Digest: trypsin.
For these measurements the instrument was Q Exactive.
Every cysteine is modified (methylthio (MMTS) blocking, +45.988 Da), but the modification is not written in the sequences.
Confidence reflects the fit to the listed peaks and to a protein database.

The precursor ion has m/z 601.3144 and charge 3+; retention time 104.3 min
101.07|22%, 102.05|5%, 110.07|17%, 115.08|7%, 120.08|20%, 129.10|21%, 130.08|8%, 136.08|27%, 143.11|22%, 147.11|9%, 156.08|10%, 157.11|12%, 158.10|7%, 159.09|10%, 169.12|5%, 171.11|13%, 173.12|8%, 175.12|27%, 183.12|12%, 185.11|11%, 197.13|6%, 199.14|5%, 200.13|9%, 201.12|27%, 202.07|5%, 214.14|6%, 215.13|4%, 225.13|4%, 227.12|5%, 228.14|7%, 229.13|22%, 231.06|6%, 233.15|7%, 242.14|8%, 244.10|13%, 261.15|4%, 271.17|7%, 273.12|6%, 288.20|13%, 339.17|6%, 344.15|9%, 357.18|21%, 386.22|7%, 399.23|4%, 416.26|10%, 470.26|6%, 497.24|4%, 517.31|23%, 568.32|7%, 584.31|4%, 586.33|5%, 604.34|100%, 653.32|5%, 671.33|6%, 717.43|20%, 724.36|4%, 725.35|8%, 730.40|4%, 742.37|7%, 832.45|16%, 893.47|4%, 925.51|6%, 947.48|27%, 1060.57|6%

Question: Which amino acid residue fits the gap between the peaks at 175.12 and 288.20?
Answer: The difference is 113.08, which corresponds to leucine or isoleucine (L/I), residue mass 113.08.

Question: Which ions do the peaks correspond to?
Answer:
ion	m/z
imm Q	101.07
y1-NH3	158.10
y1	175.12
a2	201.12
internal-LN	228.14
internal-DD	231.06
y2-NH3	271.17
internal-NSA	273.12
y2	288.20
internal-IDD	344.15
b3	357.18
y3	416.26
y4	517.31
b5	584.31
y5-H2O	586.33
y5	604.34
b6-H2O	653.32
b6	671.33
y6	717.43
b7-H2O	724.36
b7-NH3	725.35
b7	742.37
y7	832.45
y8	947.48
y9	1060.57

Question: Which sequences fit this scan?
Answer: IDQLNSAIDDISTQLR
Est. probability: 0.99